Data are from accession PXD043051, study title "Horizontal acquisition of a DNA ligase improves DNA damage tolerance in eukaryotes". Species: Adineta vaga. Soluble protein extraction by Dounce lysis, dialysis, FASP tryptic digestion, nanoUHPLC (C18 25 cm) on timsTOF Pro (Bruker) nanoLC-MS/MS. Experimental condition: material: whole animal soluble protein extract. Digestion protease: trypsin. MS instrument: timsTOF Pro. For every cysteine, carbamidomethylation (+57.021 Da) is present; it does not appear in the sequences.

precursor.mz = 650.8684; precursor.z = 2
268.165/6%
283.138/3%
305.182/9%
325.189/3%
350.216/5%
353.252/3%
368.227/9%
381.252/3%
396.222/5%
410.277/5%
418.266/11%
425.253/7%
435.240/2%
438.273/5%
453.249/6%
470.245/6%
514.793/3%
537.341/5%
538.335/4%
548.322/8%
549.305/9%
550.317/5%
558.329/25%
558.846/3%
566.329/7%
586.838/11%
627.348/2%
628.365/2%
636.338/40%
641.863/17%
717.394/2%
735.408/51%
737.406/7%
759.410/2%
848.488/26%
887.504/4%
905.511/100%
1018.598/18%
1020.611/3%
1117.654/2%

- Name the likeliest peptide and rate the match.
  GAGPIGLVSM(ox)LAAK - firm

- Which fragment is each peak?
  268.165 int(GPI), 283.138 b4, 325.189 int(GPIG), 368.227 a5, 381.252 int(PIGL), 396.222 b5, 425.253 a6, 435.240 b6-H2O, 453.249 b6, 538.335 a7, 548.322 b7-H2O, 549.305 y5, 558.329 y11++, 566.329 b7, 586.838 y12++, 636.338 y6, 641.863 precursor-H2O++, 717.394 y7-H2O, 735.408 y7, 848.488 y8, 887.504 y9-H2O, 905.511 y9, 1018.598 y10

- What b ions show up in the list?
  b4, b5, b6 and b7.

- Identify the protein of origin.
  Sorbitol dehydrogenase (EDS130_LOCUS11311, A0A814BUL5, Adineta ricciae), residues 179 to 192 (other genes whose proteins hold it: 9).

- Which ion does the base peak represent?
  mz=905.511; ion=y9; description=the last 9 residues (GLVSMLAAK), charge 1+

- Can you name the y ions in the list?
  y5, y6, y7, y8, y9, y10, y11 and y12.